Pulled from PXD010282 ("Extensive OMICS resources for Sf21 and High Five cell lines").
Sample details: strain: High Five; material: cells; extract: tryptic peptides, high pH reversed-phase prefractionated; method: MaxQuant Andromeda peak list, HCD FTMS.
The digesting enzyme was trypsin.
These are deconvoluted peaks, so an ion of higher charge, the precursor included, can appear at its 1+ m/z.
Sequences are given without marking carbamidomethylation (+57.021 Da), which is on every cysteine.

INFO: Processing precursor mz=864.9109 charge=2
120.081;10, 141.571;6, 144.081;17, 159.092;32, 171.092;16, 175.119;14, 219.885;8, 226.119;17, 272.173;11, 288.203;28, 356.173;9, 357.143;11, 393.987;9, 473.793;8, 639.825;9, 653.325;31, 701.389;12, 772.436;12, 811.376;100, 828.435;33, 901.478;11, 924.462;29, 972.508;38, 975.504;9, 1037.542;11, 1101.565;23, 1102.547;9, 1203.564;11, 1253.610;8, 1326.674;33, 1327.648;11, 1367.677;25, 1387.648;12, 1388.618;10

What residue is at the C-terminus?
Arginine, R.

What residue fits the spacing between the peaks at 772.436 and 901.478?
The peaks are 129.042 apart, matching glutamate (E) with residue mass 129.043.

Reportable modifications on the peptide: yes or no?
No, none to report.

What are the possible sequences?
ESWPQEAEAAINDIR
P(correct): 99%

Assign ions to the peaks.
[(175.119, "y1 +R"), (288.203, "y2 +I"), (701.389, "y6"), (772.436, "y7 +A"), (901.478, "y8 +E"), (972.508, "y9 +A"), (1101.565, "y10 +E"), (1326.674, "y12 +PQ"), (159.092, "imm(W)")]

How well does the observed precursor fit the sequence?
m/z calculated: 864.9130. Resulting error: -2.4 ppm.

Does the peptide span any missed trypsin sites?
Zero missed sites.